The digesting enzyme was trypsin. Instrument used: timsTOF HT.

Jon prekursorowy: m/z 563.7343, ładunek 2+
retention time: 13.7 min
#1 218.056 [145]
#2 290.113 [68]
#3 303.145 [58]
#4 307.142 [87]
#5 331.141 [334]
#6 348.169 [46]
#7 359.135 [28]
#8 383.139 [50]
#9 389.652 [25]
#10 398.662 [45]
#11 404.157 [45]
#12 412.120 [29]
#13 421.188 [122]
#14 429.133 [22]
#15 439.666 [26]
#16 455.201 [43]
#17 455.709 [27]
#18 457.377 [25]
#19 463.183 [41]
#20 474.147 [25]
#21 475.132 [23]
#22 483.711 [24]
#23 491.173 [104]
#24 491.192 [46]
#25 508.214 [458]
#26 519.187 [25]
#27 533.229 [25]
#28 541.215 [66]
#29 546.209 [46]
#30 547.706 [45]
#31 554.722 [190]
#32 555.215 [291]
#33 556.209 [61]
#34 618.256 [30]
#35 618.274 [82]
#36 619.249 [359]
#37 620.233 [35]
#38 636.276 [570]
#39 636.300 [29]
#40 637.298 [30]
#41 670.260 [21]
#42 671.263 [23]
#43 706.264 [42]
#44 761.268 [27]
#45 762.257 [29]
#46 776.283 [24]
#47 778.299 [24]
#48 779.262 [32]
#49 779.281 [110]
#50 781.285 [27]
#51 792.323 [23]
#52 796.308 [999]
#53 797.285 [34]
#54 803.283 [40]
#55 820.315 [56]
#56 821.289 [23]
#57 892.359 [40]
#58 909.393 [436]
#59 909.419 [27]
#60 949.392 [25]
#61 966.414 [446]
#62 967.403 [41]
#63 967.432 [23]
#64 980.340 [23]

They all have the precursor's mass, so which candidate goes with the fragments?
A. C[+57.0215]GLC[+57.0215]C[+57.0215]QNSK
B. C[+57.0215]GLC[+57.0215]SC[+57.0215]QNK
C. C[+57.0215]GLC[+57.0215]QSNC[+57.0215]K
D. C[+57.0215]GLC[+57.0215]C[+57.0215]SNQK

C[+57.0215]GLC[+57.0215]QSNC[+57.0215]K, choice C. Series b and y, matched ions: 12 for A, 11 for B, 16 for C and 11 for D.

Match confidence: 90%
Fragment matches: 218.056 [b2], 290.113 [y2-NH3], 303.145 [a3], 307.142 [y2], 331.141 [b3], 389.652 [y6-H2O++], 398.662 [y6++], 404.157 [y3-NH3], 421.188 [y3], 455.201 [y7++], 483.711 [y8++], 491.173 [b4], 491.192 [y4-NH3], 508.214 [y4], 554.722 [prec-H2O++], 555.215 [prec-NH3++], 618.274 [y5-H2O], 619.249 [y5-NH3], 636.276 [y5], 706.264 [b6], 778.299 [y6-H2O], 779.281 [y6-NH3], 796.308 [y6], 803.283 [b7-NH3], 820.315 [b7], 892.359 [y7-NH3], 909.393 [y7], 949.392 [y8-NH3], 966.414 [y8], 980.340 [b8]